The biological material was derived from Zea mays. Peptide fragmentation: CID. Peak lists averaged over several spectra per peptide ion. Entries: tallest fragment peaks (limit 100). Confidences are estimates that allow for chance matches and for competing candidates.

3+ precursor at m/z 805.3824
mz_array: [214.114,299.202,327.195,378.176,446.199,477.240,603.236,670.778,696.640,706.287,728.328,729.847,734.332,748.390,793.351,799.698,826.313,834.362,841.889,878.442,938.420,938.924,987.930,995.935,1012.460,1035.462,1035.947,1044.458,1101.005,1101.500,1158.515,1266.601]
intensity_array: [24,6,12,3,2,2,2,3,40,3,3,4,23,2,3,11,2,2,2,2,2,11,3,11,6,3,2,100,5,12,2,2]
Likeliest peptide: VNLPN[+0.9840]GDM[+15.9949]VGHTGDIEATVVAC[+57.0215]K
Estimated confidence: fairly confident, 90%
Lower-ranked matches: -
Chemical formula: C100H164N28O37S2; Calculated monoisotopic mass: 2413.1254 Da; Backbone bonds with an ion: 7 of 22; Source protein: 2,3-bisphosphoglycerate-independent phosphoglycerate mutase (P30792); Stretches of unproven order: V1-N2, G6-E16, A17-V19, A21-K23
Ions assigned: b2 at 214.114; a3 at 299.202; b3 at 327.195; y3 at 378.176; y4 at 477.240; y20 3+ at 696.640; y21 3+ at 734.332; y7 at 748.390; precursor-NH3 3+ at 799.698; y18 2+ at 938.420; y19 2+ at 995.935; y20-CH4SO 2+ at 1012.460; y20-H2O 2+ at 1035.462; y20-NH3 2+ at 1035.947; y20 2+ at 1044.458; y21 2+ at 1101.005; y21 2+ isotope at 1101.500